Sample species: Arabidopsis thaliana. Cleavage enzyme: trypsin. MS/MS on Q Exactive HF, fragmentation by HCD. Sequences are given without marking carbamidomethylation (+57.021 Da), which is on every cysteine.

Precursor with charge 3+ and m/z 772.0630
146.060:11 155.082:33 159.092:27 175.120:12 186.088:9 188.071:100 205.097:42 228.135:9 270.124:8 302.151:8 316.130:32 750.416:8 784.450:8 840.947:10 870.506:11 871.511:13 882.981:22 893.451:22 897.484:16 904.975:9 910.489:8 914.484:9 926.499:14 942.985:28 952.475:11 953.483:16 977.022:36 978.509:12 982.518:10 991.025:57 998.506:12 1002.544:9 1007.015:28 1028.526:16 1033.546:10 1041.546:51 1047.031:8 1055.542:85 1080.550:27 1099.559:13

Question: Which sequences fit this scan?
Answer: GPFQVVRPPLRQPYESEEW (99%)

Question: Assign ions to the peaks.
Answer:
mz,ion
155.08,b2
159.09,imm. W
205.10,y1
228.14,QV internal
302.15,b3
316.13,y2-18
784.45,b7
882.98,b15^2
893.45,y14^2
926.50,b16^2
942.99,y15^2
991.03,b17^2
998.51,y16-17^2
1007.02,y16^2
1047.03,b18-17^2
1055.54,b18^2
1080.55,y17^2